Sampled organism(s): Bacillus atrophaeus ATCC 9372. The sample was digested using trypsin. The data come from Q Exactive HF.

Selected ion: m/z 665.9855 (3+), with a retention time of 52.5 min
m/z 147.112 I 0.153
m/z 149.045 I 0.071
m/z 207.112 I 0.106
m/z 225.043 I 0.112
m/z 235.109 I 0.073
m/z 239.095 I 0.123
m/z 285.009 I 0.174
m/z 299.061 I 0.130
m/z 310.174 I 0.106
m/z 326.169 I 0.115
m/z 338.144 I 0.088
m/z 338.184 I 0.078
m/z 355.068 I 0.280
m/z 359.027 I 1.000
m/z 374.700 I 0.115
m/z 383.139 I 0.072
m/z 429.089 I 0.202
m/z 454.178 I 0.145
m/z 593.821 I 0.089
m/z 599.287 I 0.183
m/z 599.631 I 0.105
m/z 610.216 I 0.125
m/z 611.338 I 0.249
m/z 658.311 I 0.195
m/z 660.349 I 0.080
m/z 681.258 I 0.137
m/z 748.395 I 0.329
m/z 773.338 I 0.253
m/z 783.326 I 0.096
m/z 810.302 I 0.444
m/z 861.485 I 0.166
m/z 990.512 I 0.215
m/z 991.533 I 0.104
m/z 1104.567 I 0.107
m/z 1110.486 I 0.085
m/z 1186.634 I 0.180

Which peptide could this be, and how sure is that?
AEHDNNEPVEIHSLTYK (very high)

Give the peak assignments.
b(7)+ 810.302 | y(6)+ 748.395 | y(5)+ 611.338 | y(8)+ 990.512 | y(15)+++ 599.287 | y(10)+ 1186.634 | y(7)+ 861.485 | y(1)+ 147.112 | b(8)++ 454.178 | b(6)+ 681.258 | y(6)++ 374.700 | internal EPV 326.169 | y(2)+ 310.174 | y(10)++ 593.821 | b(3)+ 338.144